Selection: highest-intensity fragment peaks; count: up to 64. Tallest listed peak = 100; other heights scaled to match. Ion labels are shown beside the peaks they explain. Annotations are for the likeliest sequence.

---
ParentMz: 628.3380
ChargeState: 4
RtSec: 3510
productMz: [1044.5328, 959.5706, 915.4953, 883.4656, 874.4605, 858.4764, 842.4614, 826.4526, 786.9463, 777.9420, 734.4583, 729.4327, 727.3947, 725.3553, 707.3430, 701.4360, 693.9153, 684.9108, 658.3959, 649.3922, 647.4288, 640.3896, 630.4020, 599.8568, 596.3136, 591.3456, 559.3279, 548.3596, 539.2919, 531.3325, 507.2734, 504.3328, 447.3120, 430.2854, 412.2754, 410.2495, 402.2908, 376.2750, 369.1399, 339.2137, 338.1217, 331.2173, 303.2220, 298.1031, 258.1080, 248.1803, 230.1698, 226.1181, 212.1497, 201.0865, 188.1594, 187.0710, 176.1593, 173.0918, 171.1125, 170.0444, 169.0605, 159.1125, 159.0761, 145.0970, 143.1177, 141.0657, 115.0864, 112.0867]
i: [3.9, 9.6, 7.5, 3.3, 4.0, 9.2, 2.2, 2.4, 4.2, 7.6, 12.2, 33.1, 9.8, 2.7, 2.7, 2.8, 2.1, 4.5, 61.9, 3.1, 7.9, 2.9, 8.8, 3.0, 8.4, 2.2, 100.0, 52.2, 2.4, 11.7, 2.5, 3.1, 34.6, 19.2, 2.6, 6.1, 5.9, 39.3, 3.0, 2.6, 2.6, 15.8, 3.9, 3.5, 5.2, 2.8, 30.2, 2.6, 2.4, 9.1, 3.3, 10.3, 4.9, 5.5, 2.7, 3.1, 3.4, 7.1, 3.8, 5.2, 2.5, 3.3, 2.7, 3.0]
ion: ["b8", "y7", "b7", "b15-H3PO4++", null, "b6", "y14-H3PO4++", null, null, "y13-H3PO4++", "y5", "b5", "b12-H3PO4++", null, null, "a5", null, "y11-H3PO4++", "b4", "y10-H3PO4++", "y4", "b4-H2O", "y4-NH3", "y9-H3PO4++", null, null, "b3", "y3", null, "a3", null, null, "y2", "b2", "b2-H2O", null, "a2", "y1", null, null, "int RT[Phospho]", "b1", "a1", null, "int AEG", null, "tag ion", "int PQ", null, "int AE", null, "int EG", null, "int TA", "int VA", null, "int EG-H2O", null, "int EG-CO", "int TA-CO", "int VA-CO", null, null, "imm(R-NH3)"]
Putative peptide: [TMT6plex]-TVEVAEGEAVRT[Phospho]PQSVTAK[TMT6plex]
Reliability: 0.99
Could also be: n/a
Formula: C99[13C]8H183N26[15N]2O38P
Theoretical neutral mass: 2509.3195 Da
Matched intensity: 87%
Bond coverage: 14 of 18
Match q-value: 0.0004
From protein: Protein LYRIC (MTDH, Q86UE4)
Residues: 132-150
Organism: Homo sapiens
Measured neutral mass: 2509.323 Da
Order taken from the database: A9-T12, P13-Q14

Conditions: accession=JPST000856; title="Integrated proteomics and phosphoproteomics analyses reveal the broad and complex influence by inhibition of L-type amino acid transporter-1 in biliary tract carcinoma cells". This sample is of Homo sapiens origin. Sample conditions: strain: KKU-213; material: biliary tract cancer cells; extract: IMAC phosphopeptide enrichment. Digestion protease: trypsin. The instrument used was Q Exactive.